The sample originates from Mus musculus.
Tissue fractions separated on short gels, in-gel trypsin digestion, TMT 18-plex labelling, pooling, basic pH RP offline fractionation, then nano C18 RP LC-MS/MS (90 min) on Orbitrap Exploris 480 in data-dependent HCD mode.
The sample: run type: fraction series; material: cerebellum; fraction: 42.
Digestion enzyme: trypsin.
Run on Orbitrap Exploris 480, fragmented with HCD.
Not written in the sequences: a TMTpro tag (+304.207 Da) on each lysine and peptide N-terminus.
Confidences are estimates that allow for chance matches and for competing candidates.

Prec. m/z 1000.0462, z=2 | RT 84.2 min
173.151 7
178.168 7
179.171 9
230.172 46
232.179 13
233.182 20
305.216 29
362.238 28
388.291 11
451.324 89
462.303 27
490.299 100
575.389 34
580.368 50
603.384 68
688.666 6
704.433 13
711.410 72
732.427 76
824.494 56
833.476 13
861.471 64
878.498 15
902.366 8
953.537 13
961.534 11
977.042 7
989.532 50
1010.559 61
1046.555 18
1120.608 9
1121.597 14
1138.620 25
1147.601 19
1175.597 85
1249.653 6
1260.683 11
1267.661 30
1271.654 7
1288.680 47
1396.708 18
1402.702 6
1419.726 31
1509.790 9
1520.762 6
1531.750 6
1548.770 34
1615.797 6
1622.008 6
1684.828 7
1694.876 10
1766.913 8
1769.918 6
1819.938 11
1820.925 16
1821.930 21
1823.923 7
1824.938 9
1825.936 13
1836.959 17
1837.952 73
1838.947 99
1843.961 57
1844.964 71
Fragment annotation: {"cleaved tag": 305.216, "b1": 362.238, "y1": 451.324, "a2": 462.303, "b2": 490.299, "a3": 575.389, "y2": 580.368, "b3": 603.384, "a4": 704.433, "y3": 711.410, "b4": 732.427, "y4": 824.494, "a5": 833.476, "b5": 861.471, "y5": 953.537, "a6": 961.534, "b6": 989.532, "y6": 1010.559, "b7": 1046.555, "y7-H2O": 1120.608, "y7-NH3": 1121.597, "y7": 1138.620, "a8": 1147.601, "b8": 1175.597, "y8-H2O": 1249.653, "a9": 1260.683, "y8": 1267.661, "b9-NH3": 1271.654, "b9": 1288.680, "y9": 1396.708, "b10-NH3": 1402.702, "b10": 1419.726, "y10": 1509.790, "a11": 1520.762, "b11-NH3": 1531.750, "b11": 1548.770}
Possible identities:
1. GQIEEQGELMEK (0.99)
Mods: only the fixed ones; Elemental formula: C73[13C]14H145N17[15N]4O29S; Mass error: +9.5 ppm; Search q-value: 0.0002; Organism: Mus musculus; Order not fixed by the main ion series: none